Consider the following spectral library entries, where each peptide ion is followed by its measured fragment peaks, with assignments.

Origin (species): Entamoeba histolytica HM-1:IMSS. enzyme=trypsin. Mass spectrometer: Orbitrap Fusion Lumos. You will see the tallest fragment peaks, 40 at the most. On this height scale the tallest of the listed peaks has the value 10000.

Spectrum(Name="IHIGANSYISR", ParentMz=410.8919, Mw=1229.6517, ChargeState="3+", msms=[(129.102, 1274), (130.086, 480), (136.076, 10000, "immonium Y"), (141.066, 561), (147.113, 1372), (158.092, 642, "y1-NH3+"), (159.076, 865), (166.061, 1147), (167.045, 535), (175.119, 2378, "y1+"), (207.113, 550), (223.108, 1174), (223.155, 806, "a2+"), (234.124, 703), (244.213, 735), (245.125, 1064, "y2-NH3+"), (249.160, 1622), (251.150, 3669, "b2+"), (262.151, 5005, "y2+"), (338.182, 544, "b7-H2O++"), (357.224, 518, "y3-H2O+"), (357.250, 759), (364.235, 1515, "b3+"), (375.235, 9653, "y3+"), (379.208, 580, "internal-HIGA"), (406.210, 613), (421.257, 616, "b4+"), (444.282, 543), (464.298, 484, "a5+"), (473.314, 617), (492.293, 1779, "b5+"), (538.298, 2332, "y4+"), (545.329, 1017), (586.365, 620), (606.336, 1343, "b6+"), (625.330, 1189, "y5+"), (631.376, 489), (633.360, 562), (675.357, 1128, "b7-H2O+"), (693.367, 1154, "b7+")])
Confidence in the match: 99%

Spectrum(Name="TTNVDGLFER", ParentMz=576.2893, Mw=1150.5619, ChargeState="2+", msms=[(120.081, 2124, "immonium F"), (129.102, 2607), (130.086, 5039), (136.076, 1830), (147.113, 3809), (157.097, 1649), (175.108, 4153, "a2+"), (175.119, 2053, "y1+"), (185.092, 1749, "b2-H2O+"), (186.124, 2089, "internal-NV-CO"), (201.123, 565), (203.103, 2678, "b2+"), (214.119, 749, "internal-NV"), (215.139, 3354), (216.098, 1284, "internal-TN"), (221.084, 861), (239.095, 942), (243.134, 1578), (244.213, 2876), (246.181, 1034), (263.139, 1285), (285.010, 1177), (299.061, 1018), (299.135, 1302, "b3-H2O+"), (300.203, 1309), (317.146, 1028, "b3+"), (333.213, 5688), (355.070, 4634), (357.177, 608), (451.230, 1531, "y3+"), (496.277, 2050), (547.287, 593, "y4-NH3+"), (621.335, 7627, "y5+"), (686.321, 1404), (736.362, 10000, "y6+"), (835.430, 3821, "y7+"), (845.416, 851), (932.447, 1389, "y8-NH3+"), (949.472, 6929, "y8+"), (1061.493, 639)])
Confidence in the match: 99%

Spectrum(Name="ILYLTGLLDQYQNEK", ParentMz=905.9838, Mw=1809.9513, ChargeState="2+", msms=[(159.092, 1315), (199.181, 4978, "a2+"), (215.139, 1168, "internal-LT"), (227.175, 8711, "b2+"), (235.108, 1388), (244.166, 2615), (244.214, 2207), (249.160, 3191, "internal-LY-CO"), (263.103, 1218), (266.148, 1188), (272.161, 1172, "internal-LTG"), (277.155, 2874, "internal-LY"), (390.199, 2113, "y3+"), (390.239, 4539, "b3+"), (392.144, 2761), (473.278, 1054), (518.258, 1560, "y4+"), (548.308, 1154), (661.394, 1459, "b6+"), (681.319, 2157, "y5+"), (708.333, 6494), (752.323, 5879), (772.330, 2695), (774.310, 1127), (784.319, 2544), (784.823, 3621), (809.375, 1852, "y6+"), (809.856, 1389), (865.398, 1560), (873.901, 7568), (897.396, 1378), (924.404, 4629, "y7+"), (967.487, 1429), (1037.489, 4873, "y8+"), (1039.472, 10000), (1150.574, 1724, "y9+"), (1207.594, 4607, "y10+"), (1308.646, 5586, "y11+"), (1421.731, 1926, "y12+"), (1585.789, 1316)])
Confidence in the match: 99%

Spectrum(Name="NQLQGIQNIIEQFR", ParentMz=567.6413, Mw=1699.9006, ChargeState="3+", msms=[(157.133, 1888), (159.092, 2040), (175.119, 1975, "y1+"), (185.129, 1324), (197.078, 1577), (199.181, 1686), (204.135, 3821), (211.094, 1667), (215.139, 1218), (221.145, 1549), (226.083, 1305, "b2-NH3+"), (241.134, 1488), (243.109, 3977, "b2+"), (244.213, 6411), (258.161, 2595), (271.116, 3169), (285.131, 1506), (286.156, 1619), (298.213, 1473), (299.172, 1127, "internal-LQG"), (300.203, 5176), (303.202, 1940), (345.152, 1445), (356.194, 1719, "b3+"), (357.194, 1835), (403.192, 1180), (450.246, 1819, "y3+"), (524.246, 1225, "b5-NH3+"), (541.272, 2285, "b5+"), (541.318, 1451), (558.428, 1227), (579.289, 6348, "y4+"), (614.366, 1526), (628.376, 1339), (637.326, 1238, "b6-NH3+"), (685.376, 1163), (692.372, 10000, "y5+"), (750.435, 2372), (805.458, 1643, "y6+"), (919.500, 2413, "y7+")])
Confidence in the match: 99%

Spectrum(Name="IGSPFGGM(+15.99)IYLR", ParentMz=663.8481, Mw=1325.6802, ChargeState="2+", msms=[(147.113, 1855), (157.097, 1925), (171.113, 3789, "b2+"), (173.128, 4683), (175.119, 2551, "y1+"), (185.092, 1038), (185.165, 3557), (201.123, 5024), (213.160, 2129), (215.139, 1249), (217.134, 5117), (229.118, 1782), (244.213, 5132), (245.129, 2374), (258.145, 1428, "b3+"), (267.149, 1007), (270.145, 1068), (300.203, 2722), (314.150, 1763), (316.150, 1154), (451.266, 1288, "y3+"), (503.279, 2067, "y9-CH4SO++"), (535.279, 9189, "y9++"), (537.791, 1152), (569.789, 1521, "y10-H2O++"), (697.387, 3467), (704.408, 1055, "y6-CH4SO+"), (761.430, 6172, "y7-CH4SO+"), (768.406, 1729, "y6+"), (819.382, 1324), (825.428, 10000, "y7+"), (877.450, 1029), (908.498, 4563, "y8-CH4SO+"), (972.496, 6294, "y8+"), (984.442, 1071), (1005.551, 3667, "y9-CH4SO+"), (1069.547, 2576, "y9+"), (1125.615, 1047), (1149.604, 1926, "y11-CH4SO+"), (1213.604, 1974, "y11+")])
Confidence in the match: 99%